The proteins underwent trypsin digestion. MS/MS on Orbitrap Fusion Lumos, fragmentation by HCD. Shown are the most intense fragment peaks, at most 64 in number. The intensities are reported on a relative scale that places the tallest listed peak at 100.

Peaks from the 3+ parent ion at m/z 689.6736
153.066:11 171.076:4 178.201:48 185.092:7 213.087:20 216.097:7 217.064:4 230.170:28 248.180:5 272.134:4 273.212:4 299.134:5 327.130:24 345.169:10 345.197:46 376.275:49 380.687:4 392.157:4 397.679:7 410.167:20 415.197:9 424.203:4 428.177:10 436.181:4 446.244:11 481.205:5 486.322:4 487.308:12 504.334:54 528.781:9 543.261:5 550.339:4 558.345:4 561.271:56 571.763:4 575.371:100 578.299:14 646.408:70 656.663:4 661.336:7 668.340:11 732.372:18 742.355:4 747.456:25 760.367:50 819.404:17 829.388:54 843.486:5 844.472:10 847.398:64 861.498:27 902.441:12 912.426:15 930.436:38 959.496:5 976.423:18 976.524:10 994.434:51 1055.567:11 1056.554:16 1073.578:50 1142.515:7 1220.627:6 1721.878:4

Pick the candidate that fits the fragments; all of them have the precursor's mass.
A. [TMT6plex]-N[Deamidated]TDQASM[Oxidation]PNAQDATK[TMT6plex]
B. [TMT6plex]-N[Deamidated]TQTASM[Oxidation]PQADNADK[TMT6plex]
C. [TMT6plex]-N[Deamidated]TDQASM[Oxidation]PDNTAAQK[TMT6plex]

Answer: C
The b and y ion matches total 10 for A, 3 for B and 14 for C.

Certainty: 99%
Assignments: y1 (376.275), y2 (504.334), y3 (575.371), y4 (646.408), y5 (747.456), y6 (861.498), y7 (976.524), y8 (1073.578), b1 (345.197), b2 (446.244), b3 (561.271), b5 (760.367), b6 (847.398), b7 (994.434), y2-H2O (486.322), y2-NH3 (487.308), y3-NH3 (558.345), y6-H2O (843.486), y6-NH3 (844.472), y7-NH3 (959.496), y8-H2O (1055.567), y8-NH3 (1056.554), y8-NH3++ (528.781), b3-H2O (543.261), b5-H2O (742.355), b6-H2O (829.388), b7-CH4SO (930.436), b7-H2O (976.423), b9-CH4SO (1142.515), a5 (732.372), a6 (819.404), precursor-CH4SO+++ (668.340), int PD-CO (185.092), int PD (213.087), int NT (216.097), int PDN (327.130), int PDNT (428.177), intact tag (230.170)